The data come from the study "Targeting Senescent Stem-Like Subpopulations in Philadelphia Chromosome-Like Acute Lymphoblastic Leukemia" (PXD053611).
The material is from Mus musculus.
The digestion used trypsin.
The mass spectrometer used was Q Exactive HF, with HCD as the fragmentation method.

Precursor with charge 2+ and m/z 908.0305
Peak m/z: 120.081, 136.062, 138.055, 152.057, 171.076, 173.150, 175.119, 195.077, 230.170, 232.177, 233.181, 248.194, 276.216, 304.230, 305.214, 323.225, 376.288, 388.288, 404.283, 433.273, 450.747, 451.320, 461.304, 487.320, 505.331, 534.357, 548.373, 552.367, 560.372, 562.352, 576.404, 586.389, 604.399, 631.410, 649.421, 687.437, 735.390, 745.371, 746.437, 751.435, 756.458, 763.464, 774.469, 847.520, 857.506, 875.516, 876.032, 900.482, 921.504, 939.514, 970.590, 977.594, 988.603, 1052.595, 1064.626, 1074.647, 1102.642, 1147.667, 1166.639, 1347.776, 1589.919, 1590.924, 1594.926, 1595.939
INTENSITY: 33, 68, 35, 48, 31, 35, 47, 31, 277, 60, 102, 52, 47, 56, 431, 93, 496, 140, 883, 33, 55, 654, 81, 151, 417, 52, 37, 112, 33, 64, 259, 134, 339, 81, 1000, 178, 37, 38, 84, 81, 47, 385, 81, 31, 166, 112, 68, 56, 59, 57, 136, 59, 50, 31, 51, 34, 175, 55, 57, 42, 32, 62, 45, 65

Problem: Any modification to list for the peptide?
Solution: Yes, the peptide bears a TMTpro tag on the N-terminus, oxidation on M4 and a TMTpro tag on K11.

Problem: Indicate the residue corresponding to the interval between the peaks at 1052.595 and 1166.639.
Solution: The difference is 114.044, which corresponds to asparagine (N), residue mass 114.043.

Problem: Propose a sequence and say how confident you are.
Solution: (tmtpro)-VTVM(ox)STINPTK(tmtpro)
Match confidence: firm, 99%

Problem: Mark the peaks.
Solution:
- 305.214: tag ion
- 376.288: a1
- 404.283: b1
- 451.320: y1
- 487.320: b2-H2O
- 505.331: b2
- 534.357: y2-H2O
- 552.367: y2
- 576.404: a3
- 586.389: b3-H2O
- 604.399: b3
- 631.410: y3-H2O
- 649.421: y3
- 687.437: b4-CH4SO
- 746.437: y4-NH3
- 751.435: b4
- 763.464: y4
- 774.469: b5-CH4SO
- 875.516: b6-CH4SO
- 876.032: precursor-CH4SO^2
- 921.504: b6-H2O
- 939.514: b6
- 977.594: y6
- 988.603: b7-CH4SO
- 1052.595: b7
- 1064.626: y7
- 1102.642: b8-CH4SO
- 1147.667: y8-CH4SO
- 1166.639: b8
- 1347.776: y10-CH4SO

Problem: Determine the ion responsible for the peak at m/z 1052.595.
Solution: Peak at m/z 1052.595, assigned b7: the first 7 residues (VTVMSTI), charge 1+.